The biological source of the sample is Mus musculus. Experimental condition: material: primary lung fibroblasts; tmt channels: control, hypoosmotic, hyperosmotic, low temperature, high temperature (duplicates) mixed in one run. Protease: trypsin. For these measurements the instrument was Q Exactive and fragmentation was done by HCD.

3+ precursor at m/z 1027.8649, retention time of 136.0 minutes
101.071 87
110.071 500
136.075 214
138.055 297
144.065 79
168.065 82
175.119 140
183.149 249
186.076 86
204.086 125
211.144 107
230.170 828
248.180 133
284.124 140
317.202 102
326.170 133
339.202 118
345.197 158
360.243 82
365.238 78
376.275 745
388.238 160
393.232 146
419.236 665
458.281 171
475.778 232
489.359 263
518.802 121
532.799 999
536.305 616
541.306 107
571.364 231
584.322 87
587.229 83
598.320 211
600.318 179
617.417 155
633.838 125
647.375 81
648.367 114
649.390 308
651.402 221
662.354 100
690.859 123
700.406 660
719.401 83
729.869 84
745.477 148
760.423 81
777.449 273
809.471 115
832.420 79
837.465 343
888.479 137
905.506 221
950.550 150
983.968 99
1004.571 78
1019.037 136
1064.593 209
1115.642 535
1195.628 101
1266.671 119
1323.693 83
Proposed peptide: (tmt)-DIIEHLNMAGGPADTSDPLQQIC(cam)K(tmt)
Confidence: 99%
Close rivals: none
PTMs: a TMT 6/10/11-plex tag on the N-terminus, carbamidomethylation on C23 and a TMT 6/10/11-plex tag on K24 | Chemical formula: C126[13C]8H219N33[15N]2O43S2 | Theoretical neutral mass: 3080.5677 Da | Error: +1.7 ppm | Bond coverage: 18 of 23 | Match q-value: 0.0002
Fragment ions: 532.799 (b7²⁺), 230.170 (tag ion), 376.275 (y1), 419.236 (b5²⁺), 700.406 (b4), 536.305 (y2), 1115.642 (y7), 110.071 (Imm-H), 837.465 (b5), 649.390 (y3), 777.449 (y4), 183.149 (int(PL-CO)), 475.778 (b6²⁺), 571.364 (b3), 905.506 (y5), 598.320 (b8²⁺), 1064.593 (b7), 458.281 (b2), 345.197 (b1), 950.550 (b6), 284.124 (int(PAD)), 888.479 (y5-NH3), 326.170 (int(DPL)), 633.838 (b9²⁺), 690.859 (b11²⁺), 1266.671 (b9), 339.202 (int(PLQ)), 809.471 (a5), 211.144 (int(PL)), 317.202 (a1), 1195.628 (b8), 662.354 (b10²⁺), 983.968 (b17²⁺), 101.071 (Imm-Q), 1323.693 (b10), 587.229 (int(PADTSD)), 760.423 (y4-NH3), 832.420 (b14²⁺)